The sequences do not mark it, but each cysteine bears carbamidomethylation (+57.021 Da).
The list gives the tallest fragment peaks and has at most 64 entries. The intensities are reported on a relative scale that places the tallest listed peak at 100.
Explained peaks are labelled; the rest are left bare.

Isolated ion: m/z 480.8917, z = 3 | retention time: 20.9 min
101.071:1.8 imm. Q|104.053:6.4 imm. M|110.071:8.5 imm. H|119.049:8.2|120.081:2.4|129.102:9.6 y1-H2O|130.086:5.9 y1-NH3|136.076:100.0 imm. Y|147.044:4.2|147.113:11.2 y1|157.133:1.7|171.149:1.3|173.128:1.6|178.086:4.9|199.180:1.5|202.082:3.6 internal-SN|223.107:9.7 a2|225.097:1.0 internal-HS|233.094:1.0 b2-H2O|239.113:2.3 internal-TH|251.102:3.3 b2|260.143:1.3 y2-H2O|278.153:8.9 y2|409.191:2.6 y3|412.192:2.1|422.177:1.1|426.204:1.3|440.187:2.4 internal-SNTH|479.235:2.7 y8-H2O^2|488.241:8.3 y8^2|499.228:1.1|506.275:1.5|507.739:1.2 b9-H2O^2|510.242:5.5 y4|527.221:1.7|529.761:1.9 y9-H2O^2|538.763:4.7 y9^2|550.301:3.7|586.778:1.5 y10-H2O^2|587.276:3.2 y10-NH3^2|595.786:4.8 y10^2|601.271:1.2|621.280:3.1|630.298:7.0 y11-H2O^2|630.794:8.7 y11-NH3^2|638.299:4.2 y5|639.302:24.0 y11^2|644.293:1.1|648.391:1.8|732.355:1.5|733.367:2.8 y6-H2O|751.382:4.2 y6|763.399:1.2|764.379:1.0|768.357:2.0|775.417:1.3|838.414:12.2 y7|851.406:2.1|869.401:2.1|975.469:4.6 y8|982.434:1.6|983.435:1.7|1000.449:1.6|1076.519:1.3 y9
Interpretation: YSNTHSLQTMMK
Reliability: 99%
Modifications: none | Precursor error: -0.3 ppm | Matched intensity: 82% | Cleavages seen: 11 of 11 | Protein's organism: Nezara viridula | Precursor neutral mass: 1439.653 Da | Stretches of unproven order: none

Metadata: The sample is from Nezara viridula. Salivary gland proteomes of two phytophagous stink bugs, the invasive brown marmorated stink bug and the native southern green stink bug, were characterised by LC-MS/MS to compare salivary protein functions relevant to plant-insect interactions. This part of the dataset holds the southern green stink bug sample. Experimental condition: material: salivary glands; sex and stage: mature female; extract: soluble protein extract, trypsin digest. The digesting enzyme was trypsin. The instrument used was Q Exactive Plus.